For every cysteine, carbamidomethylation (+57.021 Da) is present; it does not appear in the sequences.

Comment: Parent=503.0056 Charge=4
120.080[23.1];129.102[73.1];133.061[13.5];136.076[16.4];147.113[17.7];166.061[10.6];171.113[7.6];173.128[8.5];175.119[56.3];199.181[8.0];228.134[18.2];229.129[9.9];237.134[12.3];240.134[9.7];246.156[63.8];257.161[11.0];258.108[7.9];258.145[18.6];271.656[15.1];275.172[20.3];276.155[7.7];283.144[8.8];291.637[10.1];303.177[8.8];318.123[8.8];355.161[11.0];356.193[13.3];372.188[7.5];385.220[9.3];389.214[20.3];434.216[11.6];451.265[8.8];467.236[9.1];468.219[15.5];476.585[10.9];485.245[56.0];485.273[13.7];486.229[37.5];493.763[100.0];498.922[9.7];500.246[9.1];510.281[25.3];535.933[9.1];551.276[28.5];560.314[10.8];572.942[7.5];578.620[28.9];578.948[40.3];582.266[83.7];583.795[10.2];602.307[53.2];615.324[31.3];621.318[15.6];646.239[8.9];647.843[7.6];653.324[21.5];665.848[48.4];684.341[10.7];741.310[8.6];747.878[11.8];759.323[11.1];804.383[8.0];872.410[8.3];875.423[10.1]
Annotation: 493.763 y8++ | 582.266 b4 | 175.119 y1 | 485.245 y8-NH3++ | 602.307 y5 | 665.848 y11++ | 615.324 y10++ | 551.276 y9++ | 120.080 F immonium | 136.076 Y immonium | 621.318 y15+++ | 434.216 y3 | 476.585 y12+++ | 291.637 b4++ | 385.220 internal DLR | 467.236 b3 | 500.246 internal DLRD | 318.123 y2-NH3 | 283.144 a2 | 171.113 internal AV
Shortlist: {"FYRDPTKDLRDPAVCR": "99%"}
Precursor mass error: -0.8 ppm | Matched intensity: 46% | Cleavages seen: 10 of 15 | Source protein: Laminin subunit beta-2 (LAMB2, P55268) | Species: Homo sapiens | Precursor neutral mass: 2007.993 Da | Stretches of unproven order: Y2-R3, L9-D11, P12-A13, V14-C15

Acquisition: The sample originates from Homo sapiens. Fragmentation technique: HCD.